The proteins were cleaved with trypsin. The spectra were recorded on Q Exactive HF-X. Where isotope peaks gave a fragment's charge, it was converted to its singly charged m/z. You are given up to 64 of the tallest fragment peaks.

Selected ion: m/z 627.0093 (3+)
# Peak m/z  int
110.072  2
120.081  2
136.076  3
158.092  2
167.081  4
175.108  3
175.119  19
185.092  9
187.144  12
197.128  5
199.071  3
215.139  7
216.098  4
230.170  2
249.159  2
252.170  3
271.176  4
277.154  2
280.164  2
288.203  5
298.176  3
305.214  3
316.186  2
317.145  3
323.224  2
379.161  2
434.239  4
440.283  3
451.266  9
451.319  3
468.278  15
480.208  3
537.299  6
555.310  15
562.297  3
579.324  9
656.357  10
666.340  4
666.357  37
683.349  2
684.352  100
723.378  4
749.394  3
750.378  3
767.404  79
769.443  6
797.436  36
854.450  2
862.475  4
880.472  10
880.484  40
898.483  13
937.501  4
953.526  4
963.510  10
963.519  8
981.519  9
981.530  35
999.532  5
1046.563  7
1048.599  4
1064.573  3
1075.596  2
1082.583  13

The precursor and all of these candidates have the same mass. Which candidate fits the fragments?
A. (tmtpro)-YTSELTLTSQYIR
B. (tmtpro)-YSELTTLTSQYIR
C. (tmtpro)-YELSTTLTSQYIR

B: (tmtpro)-YSELTTLTSQYIR.

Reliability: very high, 99%
Annotation: 136.076 = imm Y | 158.092 = y1-17 | 175.119 = y1 | 187.144 = int. LT-28 | 197.128 = int. LT-18 | 215.139 = int. LT | 216.098 = int. SQ | 249.159 = int. YI-28 | 271.176 = y2-17 | 277.154 = int. YI | 288.203 = y2 | 298.176 = int. LTT-18 | 305.214 = cleaved tag | 316.186 = int. LTT | 317.145 = int. TSQ | 379.161 = int. SQY | 434.239 = y3-17 | 440.283 = a1 | 451.266 = y3 | 468.278 = b1 | 480.208 = int. TSQY | 537.299 = b2-18 | 555.310 = b2 | 562.297 = y4-17 | 579.324 = y4 | 656.357 = a3 | 666.340 = b3-18 | 666.357 = y5 | 684.352 = b3 | 749.394 = y6-18 | 750.378 = y6-17 | 767.404 = y6 | 769.443 = a4 | 797.436 = b4 | 862.475 = y7-18 | 880.472 = b5-18 | 880.484 = y7 | 898.483 = b5 | 963.519 = y8-18 | 981.519 = b6-18 | 981.530 = y8 | 999.532 = b6 | 1064.573 = y9-18 | 1082.583 = y9